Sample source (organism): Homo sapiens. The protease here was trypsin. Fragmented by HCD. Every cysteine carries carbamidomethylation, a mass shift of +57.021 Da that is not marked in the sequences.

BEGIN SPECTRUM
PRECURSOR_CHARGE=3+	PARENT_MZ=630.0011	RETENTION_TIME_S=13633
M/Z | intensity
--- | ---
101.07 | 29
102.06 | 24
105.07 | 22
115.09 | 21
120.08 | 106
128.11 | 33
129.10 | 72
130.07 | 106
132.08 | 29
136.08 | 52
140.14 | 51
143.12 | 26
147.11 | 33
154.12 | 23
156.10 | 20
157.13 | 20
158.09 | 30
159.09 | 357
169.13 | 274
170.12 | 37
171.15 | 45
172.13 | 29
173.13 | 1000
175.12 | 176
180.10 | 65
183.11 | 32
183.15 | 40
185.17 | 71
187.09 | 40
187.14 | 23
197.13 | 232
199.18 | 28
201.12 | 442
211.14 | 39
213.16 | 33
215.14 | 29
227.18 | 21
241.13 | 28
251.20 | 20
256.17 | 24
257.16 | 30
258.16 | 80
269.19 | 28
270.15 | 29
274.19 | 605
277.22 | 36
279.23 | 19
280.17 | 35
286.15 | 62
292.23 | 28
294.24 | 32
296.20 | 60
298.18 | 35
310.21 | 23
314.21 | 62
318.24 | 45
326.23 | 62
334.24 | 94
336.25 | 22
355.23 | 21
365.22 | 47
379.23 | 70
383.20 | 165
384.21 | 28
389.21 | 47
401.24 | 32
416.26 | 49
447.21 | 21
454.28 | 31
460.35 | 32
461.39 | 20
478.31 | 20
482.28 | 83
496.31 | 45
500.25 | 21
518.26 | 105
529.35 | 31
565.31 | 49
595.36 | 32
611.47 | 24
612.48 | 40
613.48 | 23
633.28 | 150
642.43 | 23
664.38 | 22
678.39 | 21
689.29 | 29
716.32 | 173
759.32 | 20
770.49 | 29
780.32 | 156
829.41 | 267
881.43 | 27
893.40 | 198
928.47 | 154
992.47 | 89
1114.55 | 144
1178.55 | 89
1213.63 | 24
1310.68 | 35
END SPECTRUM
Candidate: SLLSLPVWVLM(+15.99)DEDVR [0.99]
Calculated monoisotopic mass: 1886.9812 Da | Precursor error: +0.2 ppm | Share of listed intensity explained: 72% | From protein: Neutrophil cytosol factor 4 (NCF4, Q15080) | Residues: 115-130 | Measured neutral mass: 1886.981 Da | Residues whose order the peaks leave open: S1-L2, L5-V7
Marked peaks: 102.06 imm(E); 158.09 y1-NH3; 159.09 imm(W); 169.13 internal PV-CO; 173.13 a2; 175.12 y1; 183.11 b2-H2O; 183.15 internal LP-CO; 185.17 internal VL-CO; 197.13 internal PV; 199.18 internal LL-CO; 201.12 b2; 211.14 internal LP; 213.16 internal VL; 227.18 internal LL; 257.16 y2-NH3; 258.16 internal VW-CO; 274.19 y2; 280.17 internal SLP-H2O; 286.15 internal VW; 296.20 b3-H2O; 298.18 internal SLP; 310.21 internal LPV; 314.21 b3; 389.21 y3; 401.24 b4; 447.21 y7++; 482.28 internal PVWV; 496.31 b5-H2O; 500.25 y4-H2O; 518.26 y4; 595.36 internal PVWVL; 633.28 y5; 716.32 y6-CH4SO; 780.32 y6; 829.41 y7-CH4SO; 893.40 y7; 928.47 y8-CH4SO; 992.47 y8; 1114.55 y9-CH4SO; 1178.55 y9; 1213.63 y10-CH4SO; 1310.68 y11-CH4SO